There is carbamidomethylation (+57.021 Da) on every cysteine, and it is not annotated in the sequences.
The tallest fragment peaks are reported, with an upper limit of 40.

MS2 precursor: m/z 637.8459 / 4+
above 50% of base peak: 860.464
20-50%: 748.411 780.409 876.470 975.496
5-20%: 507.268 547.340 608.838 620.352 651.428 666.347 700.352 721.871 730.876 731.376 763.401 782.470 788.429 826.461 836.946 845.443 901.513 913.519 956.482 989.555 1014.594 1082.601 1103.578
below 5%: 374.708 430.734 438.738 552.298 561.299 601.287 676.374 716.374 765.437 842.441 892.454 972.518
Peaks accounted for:
y7 860.464
b9 876.470
y8 975.496
y13++ 780.409
b8 748.411
b8-NH3 731.376
b7 620.352
y20+++ 788.429
y4 547.340
y9 1103.578
b6 507.268
y12-H2O++ 721.871
b10 989.555
y11++ 666.347
y12++ 730.876
y6 763.401
y14++ 836.946
y10++ 608.838
y7++ 430.734
y5 676.374
b9++ 438.738
y9++ 552.298
b8++ 374.708
b10-NH3 972.518
Best hit: AGGAHIIQQIVEDLKDPSEPFRK - firm, 99%
Mods: none
Molecular formula: C113H182N32O35
Precursor error: +3.9 ppm
Matched intensity: 76%
Bond coverage: 15 of 22
Protein's organism: Toxoplasma gondii
Precursor neutral mass: 2547.354 Da
Order not shown by the fragments: A1-G3, A4-I6, P20-K23

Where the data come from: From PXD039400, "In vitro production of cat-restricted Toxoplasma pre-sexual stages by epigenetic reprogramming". The study's record names Homo sapiens and Toxoplasma gondii RH. Experimental condition: strain: RH AP2XII-1 mAID / AP2XI-2 mAID; material: infected human foreskin fibroblast cells; genotype: AP2XII-1 and AP2XI-2 conditional double knockdown (auxin-inducible degron); treatment: indole-3-acetic acid (AP2 depletion); time: 48 h; medium: DMEM with 10% fetal bovine serum. Protein cleavage by trypsin. Instrument for these spectra: Q Exactive HF.